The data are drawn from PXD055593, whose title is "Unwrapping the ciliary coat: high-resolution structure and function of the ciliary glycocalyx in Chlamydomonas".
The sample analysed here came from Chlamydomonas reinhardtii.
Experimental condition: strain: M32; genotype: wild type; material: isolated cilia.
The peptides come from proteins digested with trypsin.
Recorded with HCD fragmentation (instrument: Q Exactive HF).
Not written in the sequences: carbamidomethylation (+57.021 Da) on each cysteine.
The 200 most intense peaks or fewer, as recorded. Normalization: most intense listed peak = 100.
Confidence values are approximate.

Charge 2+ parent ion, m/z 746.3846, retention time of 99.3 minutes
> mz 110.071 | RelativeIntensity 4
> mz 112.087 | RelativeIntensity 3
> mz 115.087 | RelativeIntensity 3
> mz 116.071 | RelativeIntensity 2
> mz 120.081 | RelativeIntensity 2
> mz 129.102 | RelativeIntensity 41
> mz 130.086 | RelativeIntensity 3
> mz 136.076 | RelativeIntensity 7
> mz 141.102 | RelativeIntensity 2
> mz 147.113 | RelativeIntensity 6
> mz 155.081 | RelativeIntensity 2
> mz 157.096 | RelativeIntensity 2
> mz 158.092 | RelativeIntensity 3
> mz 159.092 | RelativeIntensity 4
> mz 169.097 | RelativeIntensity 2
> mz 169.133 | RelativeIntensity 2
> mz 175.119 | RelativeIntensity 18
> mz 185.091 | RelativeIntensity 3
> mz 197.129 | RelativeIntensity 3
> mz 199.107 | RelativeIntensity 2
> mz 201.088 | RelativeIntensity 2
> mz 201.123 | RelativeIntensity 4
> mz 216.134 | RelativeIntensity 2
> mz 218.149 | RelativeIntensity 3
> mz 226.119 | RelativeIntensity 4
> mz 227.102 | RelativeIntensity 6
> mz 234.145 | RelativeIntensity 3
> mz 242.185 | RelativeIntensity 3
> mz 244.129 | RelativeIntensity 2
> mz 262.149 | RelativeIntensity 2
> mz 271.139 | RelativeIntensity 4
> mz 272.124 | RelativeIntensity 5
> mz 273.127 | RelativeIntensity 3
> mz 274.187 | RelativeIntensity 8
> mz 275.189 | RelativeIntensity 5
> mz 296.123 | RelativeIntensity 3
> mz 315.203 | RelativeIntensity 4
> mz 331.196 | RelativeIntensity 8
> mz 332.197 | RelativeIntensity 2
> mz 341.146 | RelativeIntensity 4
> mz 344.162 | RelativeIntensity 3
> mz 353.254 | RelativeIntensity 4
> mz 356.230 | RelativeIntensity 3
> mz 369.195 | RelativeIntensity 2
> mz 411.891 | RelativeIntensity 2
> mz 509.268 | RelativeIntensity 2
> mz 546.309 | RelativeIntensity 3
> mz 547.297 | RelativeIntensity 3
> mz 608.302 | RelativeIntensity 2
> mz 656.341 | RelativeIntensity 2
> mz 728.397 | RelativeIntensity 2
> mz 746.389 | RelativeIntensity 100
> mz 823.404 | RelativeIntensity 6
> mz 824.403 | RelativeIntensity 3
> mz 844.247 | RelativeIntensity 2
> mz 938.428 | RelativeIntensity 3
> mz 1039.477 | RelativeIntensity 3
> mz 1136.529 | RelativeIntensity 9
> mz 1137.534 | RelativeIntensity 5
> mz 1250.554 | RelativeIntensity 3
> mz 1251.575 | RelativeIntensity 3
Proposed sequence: IKNPTDFEWVSR (prob. 0.98)
Modified residues: none; Formula: C68H102N18O20; Precursor error: +1.9 ppm; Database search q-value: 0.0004; Protein: Uncharacterized protein (CHLRE_09g392282v5, A0A2K3DE97); Position in protein: 1415-1426; Taxon: Chlamydomonas reinhardtii
Fragment assignments: immonium R-NH3 at 112.087 | immonium F at 120.081 | y1-NH3 at 158.092 | immonium W at 159.092 | y1 at 175.119 | b2 at 242.185 | y2 at 262.149 | b3 at 356.230 | y4 at 547.297 | y6 at 823.404 | y6 M+1 at 824.403 | y7 at 938.428 | y8 at 1039.477 | y9 at 1136.529 | y9 M+1 at 1137.534 | y10 at 1250.554